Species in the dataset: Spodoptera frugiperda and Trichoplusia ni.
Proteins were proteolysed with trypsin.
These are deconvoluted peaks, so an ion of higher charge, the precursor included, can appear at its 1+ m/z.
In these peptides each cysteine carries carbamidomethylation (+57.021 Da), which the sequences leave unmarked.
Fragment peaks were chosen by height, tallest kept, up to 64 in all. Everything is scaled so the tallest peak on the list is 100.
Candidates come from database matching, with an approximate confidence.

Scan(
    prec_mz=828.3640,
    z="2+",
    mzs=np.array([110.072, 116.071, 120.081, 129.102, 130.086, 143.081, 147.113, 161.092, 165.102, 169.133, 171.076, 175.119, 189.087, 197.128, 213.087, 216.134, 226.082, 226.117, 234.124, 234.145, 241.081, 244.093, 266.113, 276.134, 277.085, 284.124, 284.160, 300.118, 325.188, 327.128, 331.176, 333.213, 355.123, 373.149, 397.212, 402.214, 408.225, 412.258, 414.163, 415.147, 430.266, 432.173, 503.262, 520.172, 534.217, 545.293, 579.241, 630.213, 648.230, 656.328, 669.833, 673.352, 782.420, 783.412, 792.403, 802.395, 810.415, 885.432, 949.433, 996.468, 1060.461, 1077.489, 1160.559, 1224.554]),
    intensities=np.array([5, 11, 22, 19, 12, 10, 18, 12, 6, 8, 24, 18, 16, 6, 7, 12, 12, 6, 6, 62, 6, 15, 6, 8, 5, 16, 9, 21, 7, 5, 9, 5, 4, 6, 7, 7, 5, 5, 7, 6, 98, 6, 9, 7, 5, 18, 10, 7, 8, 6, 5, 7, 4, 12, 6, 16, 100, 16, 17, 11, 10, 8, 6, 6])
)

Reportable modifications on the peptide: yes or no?
Yes, it bears oxidation on M7.

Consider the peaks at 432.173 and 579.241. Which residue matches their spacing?
The gap comes to 147.068. The residue that fits is phenylalanine (F), residue mass 147.068.

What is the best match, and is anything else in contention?
STENFQM(+15.99)EQDPVSK (99%)

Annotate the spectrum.
120.081 [imm F], 129.102 [y1-H2O], 130.086 [y1-NH3], 147.113 [y1], 161.092 [a2], 169.133 [int. PV-CO], 171.076 [b2-H2O], 189.087 [b2], 197.128 [int. PV], 213.087 [int. DP], 216.134 [y2-H2O], 226.082 [int. EN-H2O], 234.145 [y2], 244.093 [int. EN], 276.134 [int. FQ], 277.085 [int. M(+15.99)E], 284.160 [int. PVS], 300.118 [b3-H2O], 333.213 [y3], 412.258 [y4-H2O], 414.163 [b4-H2O], 415.147 [b4-NH3], 430.266 [y4], 432.173 [b4], 520.172 [int. M(+15.99)EQD], 545.293 [y5], 579.241 [b5], 656.328 [y6-NH3], 673.352 [y6], 802.395 [y7], 885.432 [y8-CH4SO], 949.433 [y8], 1060.461 [y9-NH3], 1077.489 [y9], 1160.559 [y10-CH4SO], 1224.554 [y10]

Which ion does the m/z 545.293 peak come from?
The peak at m/z 545.293 comes from y5, that is, the last 5 residues (DPVSK), charge 1+.

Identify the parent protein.
LOW QUALITY PROTEIN: tetratricopeptide repeat protein 1-like (LOC118278564, A0A9R0DHP4, Spodoptera frugiperda), residues 266 to 279.